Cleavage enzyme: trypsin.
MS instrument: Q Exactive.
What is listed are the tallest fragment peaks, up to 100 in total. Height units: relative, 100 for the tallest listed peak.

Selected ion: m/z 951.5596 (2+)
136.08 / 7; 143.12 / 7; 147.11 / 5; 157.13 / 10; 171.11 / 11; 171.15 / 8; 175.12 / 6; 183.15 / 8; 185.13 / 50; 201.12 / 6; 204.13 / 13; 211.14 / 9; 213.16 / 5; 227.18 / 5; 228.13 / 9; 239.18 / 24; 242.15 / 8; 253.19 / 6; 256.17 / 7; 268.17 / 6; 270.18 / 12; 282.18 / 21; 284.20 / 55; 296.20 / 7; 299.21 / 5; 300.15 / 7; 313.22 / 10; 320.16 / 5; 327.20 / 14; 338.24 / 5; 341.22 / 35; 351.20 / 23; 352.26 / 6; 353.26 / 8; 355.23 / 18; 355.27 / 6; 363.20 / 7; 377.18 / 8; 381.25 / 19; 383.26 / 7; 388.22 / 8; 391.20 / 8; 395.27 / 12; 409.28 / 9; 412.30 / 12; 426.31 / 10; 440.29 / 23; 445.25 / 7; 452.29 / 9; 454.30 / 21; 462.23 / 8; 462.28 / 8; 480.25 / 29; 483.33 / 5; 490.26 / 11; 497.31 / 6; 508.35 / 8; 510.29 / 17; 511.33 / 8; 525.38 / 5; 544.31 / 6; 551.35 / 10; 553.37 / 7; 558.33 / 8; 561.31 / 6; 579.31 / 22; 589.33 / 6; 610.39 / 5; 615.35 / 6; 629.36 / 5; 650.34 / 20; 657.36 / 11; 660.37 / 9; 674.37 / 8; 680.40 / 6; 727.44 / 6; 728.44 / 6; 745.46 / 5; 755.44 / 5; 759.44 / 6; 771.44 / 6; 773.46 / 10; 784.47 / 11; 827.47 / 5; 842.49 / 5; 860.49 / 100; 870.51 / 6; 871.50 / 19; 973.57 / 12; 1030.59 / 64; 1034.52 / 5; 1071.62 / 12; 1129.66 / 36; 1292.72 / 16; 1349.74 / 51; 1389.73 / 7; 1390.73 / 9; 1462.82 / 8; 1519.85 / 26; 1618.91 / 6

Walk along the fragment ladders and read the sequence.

The neutral mass of the precursor (m/z 951.5596, 2+) is 1901.105 Da.

y series, C-terminal residue first, counted from water plus a proton (19.018):
y1 147.11: +128.09 = K
y2 204.13: +57.02 = G
y3 351.20: +147.07 = F
y4 480.25: +129.05 = E
y5 579.31: +99.06 = V
y6 650.34: +71.03 = A
y8 860.49: +210.15 = a gap that fits L/I + P (order open)
y9 973.57: +113.08 = L/I
y10 1030.59: +57.02 = G
y11 1129.66: +99.07 = V
y12 1292.72: +163.06 = Y
y13 1349.74: +57.02 = G
y14 1462.82: +113.08 = L/I
y15 1519.85: +57.03 = G
y16 1618.91: +99.06 = V
Remaining mass between the last y ion and MH+: 283.20 = an unresolved gap

b series, N-terminal end first, starting from the mass of a proton (1.007):
b2 185.13: +184.12 = a gap that fits A + L/I (order open)
b3 284.20: +99.07 = V
b4 383.26: +99.06 = V
b5 440.29: +57.03 = G
b6 553.37: +113.08 = L/I
b7 610.39: +57.02 = G
b8 773.46: +163.07 = Y

The steps fix <184.12>VVGLGYVGL<210.15>AVEFGK, where a mass stands for residues that they leave open. L = Leu or Ile.

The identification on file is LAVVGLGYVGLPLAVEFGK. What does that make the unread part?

The gap of 184.12 is LA, calculated 184.121.
The gap of 210.15 is PL, calculated 210.137.
Its calculated mass is 1901.103 Da, and the precursor gives 1901.105.

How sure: very strong
Assigned peaks: y(1) at 147.11, y(2) at 204.13, y(3) at 351.20, y(4) at 480.25, y(5) at 579.31, y(6) at 650.34, y(8) at 860.49, y(9) at 973.57, y(10) at 1030.59, y(11) at 1129.66, y(12) at 1292.72, y(13) at 1349.74, y(14) at 1462.82, y(15) at 1519.85, y(16) at 1618.91, b(2) at 185.13, b(3) at 284.20, b(4) at 383.26, b(5) at 440.29, b(6) at 553.37, b(7) at 610.39, b(8) at 773.46, y(4)-H2O at 462.23, y(5)-H2O at 561.31, b(8)-H2O at 755.44, a(2) at 157.13, a(4) at 355.27, a(6) at 525.38, a(8) at 745.46, internal AV-CO at 143.12, internal AV at 171.11, internal LP-CO at 183.15, internal LP at 211.14, internal GLG at 228.13, internal VVG at 256.17, internal GLP at 268.17, internal AVV at 270.18, internal PLA at 282.18, internal AVE at 300.15, internal GYV at 320.16, internal AVVG at 327.20, internal GYVG at 377.18, internal GLPL at 381.25, internal GLGY at 391.20, internal LPLA at 395.27, internal PLAVE at 510.29, internal PLAVEF at 657.36, imm(Y) at 136.08